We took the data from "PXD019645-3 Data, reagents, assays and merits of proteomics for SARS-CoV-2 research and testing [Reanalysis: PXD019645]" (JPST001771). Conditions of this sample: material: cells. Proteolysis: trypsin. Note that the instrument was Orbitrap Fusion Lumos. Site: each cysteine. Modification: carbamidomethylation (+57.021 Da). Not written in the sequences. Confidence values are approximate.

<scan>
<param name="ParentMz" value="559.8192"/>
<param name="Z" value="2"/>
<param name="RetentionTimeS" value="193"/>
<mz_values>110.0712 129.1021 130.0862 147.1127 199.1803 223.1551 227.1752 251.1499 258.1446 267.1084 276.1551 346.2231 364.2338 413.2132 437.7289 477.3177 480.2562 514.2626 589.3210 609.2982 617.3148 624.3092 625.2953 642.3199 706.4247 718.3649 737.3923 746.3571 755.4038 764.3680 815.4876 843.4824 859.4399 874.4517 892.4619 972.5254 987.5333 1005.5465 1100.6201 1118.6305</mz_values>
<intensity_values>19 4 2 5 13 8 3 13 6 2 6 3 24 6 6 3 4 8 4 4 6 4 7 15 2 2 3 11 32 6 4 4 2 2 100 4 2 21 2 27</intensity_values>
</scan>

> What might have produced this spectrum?
1) ILHIQTHEK: almost certain

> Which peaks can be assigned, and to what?
147.1127 -> y1, 276.1551 -> y2, 413.2132 -> y3, 514.2626 -> y4, 642.3199 -> y5, 755.4038 -> y6, 892.4619 -> y7, 1005.5465 -> y8, 227.1752 -> b2, 364.2338 -> b3, 477.3177 -> b4, 706.4247 -> b6, 843.4824 -> b7, 972.5254 -> b8, 129.1021 -> y1-H2O, 130.0862 -> y1-NH3, 258.1446 -> y2-H2O, 624.3092 -> y5-H2O, 625.2953 -> y5-NH3, 737.3923 -> y6-H2O, 874.4517 -> y7-H2O, 437.7289 -> y7-H2O²⁺, 987.5333 -> y8-H2O, 346.2231 -> b3-H2O, 199.1803 -> a2, 815.4876 -> a7, 1118.6305 -> precursor, 223.1551 -> int LH-CO, 251.1499 -> int LH, 267.1084 -> int HE, 480.2562 -> int HIQT, 110.0712 -> immonium H

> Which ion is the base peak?
m/z 892.4619 is assigned as y7, that is, the last 7 residues (HIQTHEK), charge 1+.

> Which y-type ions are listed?
y1, y2, y3, y4, y5, y6, y7 and y8.

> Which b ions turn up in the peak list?
b2, b3, b4, b6, b7 and b8.